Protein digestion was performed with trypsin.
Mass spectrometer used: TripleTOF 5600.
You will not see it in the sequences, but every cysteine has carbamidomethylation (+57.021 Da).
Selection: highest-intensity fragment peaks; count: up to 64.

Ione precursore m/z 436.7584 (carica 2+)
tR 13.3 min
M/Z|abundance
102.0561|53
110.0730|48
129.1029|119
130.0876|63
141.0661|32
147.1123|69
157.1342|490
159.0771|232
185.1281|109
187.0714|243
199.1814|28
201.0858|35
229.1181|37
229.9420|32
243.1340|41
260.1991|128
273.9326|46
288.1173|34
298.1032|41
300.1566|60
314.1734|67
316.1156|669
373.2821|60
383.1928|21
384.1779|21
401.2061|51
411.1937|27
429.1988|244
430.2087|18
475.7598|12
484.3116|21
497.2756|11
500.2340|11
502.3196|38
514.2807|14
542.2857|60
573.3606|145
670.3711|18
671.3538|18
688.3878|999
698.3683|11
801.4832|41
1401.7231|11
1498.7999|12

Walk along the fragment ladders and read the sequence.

Precursor m/z 436.7584 at 2+ works out to 871.502 Da neutral mass.

y series | from C-terminus | start H2O + H+ (19.018):
y1 147.1123: +128.0945 = K
y2 260.1991: +113.0868 = L/I
y3 373.2821: +113.0830 = L/I
y4 502.3196: +129.0375 = E
y5 573.3606: +71.0410 = A
y6 688.3878: +115.0272 = D
y7 801.4832: +113.0954 = L/I
From the last y ion to the whole peptide (MH+): 71.03 = A

b-ion ladder, read starting at the N-terminus, from a single proton (1.007):
b2 185.1281: +184.1208 = a gap that fits A + L/I (order open)
b3 300.1566: +115.0285 = D
b5 500.2340: +200.0774 = a gap that fits A + E (order open)
Subtract the last b ion from the whole peptide (MH+, less water): 354.26 = a gap of unknown composition

AIDAELIK, calculated mass 871.501 Da, is the peptide that was matched. These steps cannot tell L from I.

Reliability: 99%
Peak annotations:
147.1123 → y1 +K
260.1991 → y2 +I
373.2821 → y3 +L
502.3196 → y4 +E
573.3606 → y5 +A
688.3878 → y6 +D
801.4832 → y7 +I
185.1281 → b2 +AI
300.1566 → b3 +D
500.2340 → b5 +AE
129.1029 → y1-H2O
130.0876 → y1-NH3
484.3116 → y4-H2O
670.3711 → y6-H2O
671.3538 → y6-NH3
157.1342 → a2
159.0771 → internal DA-CO
187.0714 → internal DA
201.0858 → internal AE
229.1181 → internal ID
243.1340 → internal EL
298.1032 → internal DAE-H2O
314.1734 → internal AEL
316.1156 → internal DAE
429.1988 → internal IDAE
102.0561 → immonium E